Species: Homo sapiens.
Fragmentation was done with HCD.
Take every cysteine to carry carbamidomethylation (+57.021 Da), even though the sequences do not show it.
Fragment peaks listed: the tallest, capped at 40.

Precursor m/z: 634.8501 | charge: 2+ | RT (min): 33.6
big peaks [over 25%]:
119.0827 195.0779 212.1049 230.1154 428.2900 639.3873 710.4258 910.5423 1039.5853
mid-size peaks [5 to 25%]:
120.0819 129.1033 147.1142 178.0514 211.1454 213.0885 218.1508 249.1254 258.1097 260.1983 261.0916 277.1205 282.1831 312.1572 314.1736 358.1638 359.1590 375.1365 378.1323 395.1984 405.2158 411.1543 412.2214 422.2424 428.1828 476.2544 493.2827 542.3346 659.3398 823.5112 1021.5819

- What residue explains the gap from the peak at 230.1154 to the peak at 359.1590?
  The spacing comes out at 129.0436. That corresponds to glutamate (E), residue mass 129.0426.

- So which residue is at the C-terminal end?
  Residue: lysine (K).

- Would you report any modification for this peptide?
  Negative.

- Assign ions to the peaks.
  147.1142: y1, 218.1508: y2, 428.2900: y4, 542.3346: y5, 639.3873: y6, 710.4258: y7, 823.5112: y8, 910.5423: y9, 1039.5853: y10, 230.1154: b2, 359.1590: b3, 129.1033: y1-H2O, 1021.5819: y10-H2O, 212.1049: b2-H2O, 213.0885: b2-NH3, 428.1828: b4-H2O, 211.1454: internal PL, 258.1097: internal QE, 282.1831: internal IAP, 422.2424: internal PNPL, 493.2827: internal PNPLA

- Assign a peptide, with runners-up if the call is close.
  TQESIAPNPLAK
Probability correct: 0.99

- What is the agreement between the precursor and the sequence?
  Theoretical m/z 634.8459; mass error +6.6 ppm.

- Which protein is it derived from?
  Protein OSCP1 (OSCP1, Q8WVF1), residues 282 to 293.